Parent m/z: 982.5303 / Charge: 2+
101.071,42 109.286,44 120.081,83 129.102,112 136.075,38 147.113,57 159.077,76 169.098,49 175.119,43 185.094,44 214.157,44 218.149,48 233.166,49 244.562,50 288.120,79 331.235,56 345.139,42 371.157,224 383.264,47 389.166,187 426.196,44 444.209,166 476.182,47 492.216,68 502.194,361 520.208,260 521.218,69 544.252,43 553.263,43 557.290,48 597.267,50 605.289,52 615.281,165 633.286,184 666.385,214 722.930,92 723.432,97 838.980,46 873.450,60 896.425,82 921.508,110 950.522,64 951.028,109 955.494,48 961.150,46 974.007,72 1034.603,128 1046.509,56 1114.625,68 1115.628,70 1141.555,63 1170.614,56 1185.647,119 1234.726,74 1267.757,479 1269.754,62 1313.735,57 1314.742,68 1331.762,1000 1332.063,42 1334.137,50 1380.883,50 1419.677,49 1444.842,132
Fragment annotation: [(147.113, "y(1)"), (218.149, "y(2)"), (331.235, "y(3)"), (921.508, "y(8)"), (1034.603, "y(9)"), (1234.726, "y(11)"), (1331.762, "y(12)"), (666.385, "y(12)++"), (1444.842, "y(13)"), (722.930, "y(13)++"), (838.980, "y(15)++"), (159.077, "b(2)"), (288.120, "b(3)"), (389.166, "b(4)"), (520.208, "b(5)"), (633.286, "b(6)"), (129.102, "y(1)-H2O"), (1267.757, "y(12)-CH4SO"), (1313.735, "y(12)-H2O"), (1314.742, "y(12)-NH3"), (371.157, "b(4)-H2O"), (502.194, "b(5)-H2O"), (615.281, "b(6)-H2O"), (492.216, "a(5)"), (950.522, "prec-CH4SO++"), (974.007, "prec-NH3++"), (723.432, "y(13)++ isotope"), (951.028, "prec-CH4SO++ isotope")]
Peptide candidates:
1. SAETMLPTVISM[+15.9949]LDKLAK (near certain)
Modified residues: oxidation on M12
Formula: C85H150N20O28S2
Monoisotopic mass: 1963.0370 Da
Precursor error: +4.6 ppm
Cleavages seen: 11 of 17
Species: Cellulophaga lytica
Precursor neutral mass: 1963.046 Da
Residues the ladder does not order: S1-A2, T8-V9, S11-K15

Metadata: Species in the dataset: Cellulophaga lytica and Pseudosulfitobacter pseudonitzschiae. Conditions of this sample: material: cells from agar colonies; medium: RMAR agar (1.2% agar). Digest: trypsin. MS instrument: Orbitrap Exploris 480 | fragmentation: HCD.